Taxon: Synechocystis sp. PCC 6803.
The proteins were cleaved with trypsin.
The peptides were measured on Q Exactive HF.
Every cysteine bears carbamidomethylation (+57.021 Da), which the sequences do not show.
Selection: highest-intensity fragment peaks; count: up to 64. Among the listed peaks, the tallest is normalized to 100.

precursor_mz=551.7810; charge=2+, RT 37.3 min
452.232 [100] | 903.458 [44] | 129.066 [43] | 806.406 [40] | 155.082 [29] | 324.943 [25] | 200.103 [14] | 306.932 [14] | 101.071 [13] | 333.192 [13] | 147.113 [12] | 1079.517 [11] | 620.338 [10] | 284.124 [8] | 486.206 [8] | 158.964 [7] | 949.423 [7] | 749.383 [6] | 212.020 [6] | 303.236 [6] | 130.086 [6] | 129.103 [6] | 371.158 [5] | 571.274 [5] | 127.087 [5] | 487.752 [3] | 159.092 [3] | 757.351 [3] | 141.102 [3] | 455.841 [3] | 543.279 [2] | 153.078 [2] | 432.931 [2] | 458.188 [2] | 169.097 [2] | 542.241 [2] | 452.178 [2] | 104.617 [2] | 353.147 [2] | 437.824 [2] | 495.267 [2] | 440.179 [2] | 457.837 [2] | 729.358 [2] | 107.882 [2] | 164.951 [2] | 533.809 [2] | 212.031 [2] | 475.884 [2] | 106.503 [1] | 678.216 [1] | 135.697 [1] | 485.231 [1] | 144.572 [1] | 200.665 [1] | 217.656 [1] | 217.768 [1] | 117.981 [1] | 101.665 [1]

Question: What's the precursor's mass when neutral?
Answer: By the relation M = (m/z − 1.00728) × 2, M is 1101.547 Da.

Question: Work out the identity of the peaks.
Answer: 101.071 is a(2), 127.087 is int. PG-CO, 129.066 is b(2), 129.103 is y(1)-H2O, 130.086 is y(1)-NH3, 141.102 is int. AP-CO, 147.113 is y(1), 155.082 is int. PG, 159.092 is Imm-W, 169.097 is int. AP, 200.103 is b(3), 284.124 is int. PGE, 333.192 is y(2), 371.158 is int. PGES, 452.232 is y(8)++, 458.188 is int. PGESS, 487.752 is y(9)++, 571.274 is int. PGESSI, 620.338 is y(5), 749.383 is y(6), 806.406 is y(7), 903.458 is y(8)

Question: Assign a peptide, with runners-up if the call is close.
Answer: {"GAAPGESSIWK": "99%"}